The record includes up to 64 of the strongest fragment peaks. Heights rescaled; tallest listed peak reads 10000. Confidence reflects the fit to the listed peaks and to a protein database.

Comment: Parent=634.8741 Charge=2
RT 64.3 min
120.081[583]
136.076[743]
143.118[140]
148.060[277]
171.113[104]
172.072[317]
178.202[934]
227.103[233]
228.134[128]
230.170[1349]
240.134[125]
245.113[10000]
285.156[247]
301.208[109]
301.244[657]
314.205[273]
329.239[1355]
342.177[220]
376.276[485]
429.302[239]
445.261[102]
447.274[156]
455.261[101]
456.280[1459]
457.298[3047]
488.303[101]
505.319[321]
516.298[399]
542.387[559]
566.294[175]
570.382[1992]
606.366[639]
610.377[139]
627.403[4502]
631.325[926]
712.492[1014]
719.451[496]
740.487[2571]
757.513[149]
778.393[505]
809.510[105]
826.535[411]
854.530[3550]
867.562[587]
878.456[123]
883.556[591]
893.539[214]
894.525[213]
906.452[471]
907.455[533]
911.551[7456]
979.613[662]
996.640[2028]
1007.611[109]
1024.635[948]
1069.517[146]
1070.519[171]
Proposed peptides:
#1 [+229.1629]-VQLGLNGLPE (prob. 99%)
Modifications: a TMT 6/10/11-plex tag on the N-terminus; Formula: C54[13C]4H98N13[15N]O17; Calculated monoisotopic mass: 1267.7339 Da; Mass error: -0.2 ppm; Matched intensity: 79%; Backbone bonds with an ion: 9 of 9; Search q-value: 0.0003; Species: Mus musculus; Measured neutral mass: 1267.734 Da
Peak identities: int. LG-CO at 143.118, y1 at 148.060, int. LG at 171.113, int. NG at 172.072, y2-H2O at 227.103, int. LN at 228.134, intact tag at 230.170, y2 at 245.113, int. GLN at 285.156, a1 at 301.244, b1 at 329.239, int. GLNG at 342.177, a2 at 429.302, b2 at 457.298, a3 at 542.387, b3 at 570.382, b4-NH3 at 610.377, b4 at 627.403, a5 at 712.492, b5 at 740.487, a6 at 826.535, b6 at 854.530, a7 at 883.556, b7-H2O at 893.539, b7-NH3 at 894.525, b7 at 911.551, a8 at 996.640, b8-NH3 at 1007.611, b8 at 1024.635

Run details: Taxon: Mus musculus. Sample details: run type: fraction series; material: liver; genotype: Hlcs floxed; time: 24 h fasted; tmt mix: eGFP-injected control and iCre-injected Hlcs liver knockout; fraction: 4. The peptides result from digestion with trypsin. Instrument: Orbitrap Fusion Lumos; fragmentation: HCD.